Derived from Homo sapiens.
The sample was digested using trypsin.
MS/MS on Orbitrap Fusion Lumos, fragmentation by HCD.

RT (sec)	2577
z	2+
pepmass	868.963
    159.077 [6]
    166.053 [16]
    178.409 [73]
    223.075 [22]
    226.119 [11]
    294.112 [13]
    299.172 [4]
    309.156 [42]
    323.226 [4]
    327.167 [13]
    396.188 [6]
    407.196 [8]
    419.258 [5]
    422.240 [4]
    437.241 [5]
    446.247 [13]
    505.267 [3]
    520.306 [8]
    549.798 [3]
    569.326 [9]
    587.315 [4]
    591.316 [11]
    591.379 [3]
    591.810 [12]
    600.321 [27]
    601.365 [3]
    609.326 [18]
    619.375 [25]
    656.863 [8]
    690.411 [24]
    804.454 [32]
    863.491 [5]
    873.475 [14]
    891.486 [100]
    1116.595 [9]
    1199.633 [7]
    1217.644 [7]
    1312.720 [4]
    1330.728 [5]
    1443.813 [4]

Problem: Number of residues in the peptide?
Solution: 14 residues.

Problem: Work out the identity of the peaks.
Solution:
159.08	y2-CH4SO
166.05	y1
223.08	y2
226.12	internal PQ
294.11	y3
309.16	internal PQT-H2O
327.17	internal PQT
407.20	y4
419.26	b1
520.31	b2
591.38	a3
601.37	b3-H2O
619.38	b3
690.41	b4
804.45	b5
863.49	a6
873.48	b6-H2O
891.49	b6
1116.60	b8
1199.63	b9-H2O
1217.64	b9
1312.72	b10-H2O
1330.73	b10
1443.81	b11

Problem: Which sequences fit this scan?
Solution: [+304.2071]-NTVANSPQTLLAGM[+15.9949]
P(correct): 99%

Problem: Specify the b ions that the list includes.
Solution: b1, b2, b3, b4, b5, b6, b8, b9, b10 and b11.

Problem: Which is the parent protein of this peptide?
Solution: ATP-binding cassette sub-family E member 1 (ABCE1, P61221), residues 542 to 555.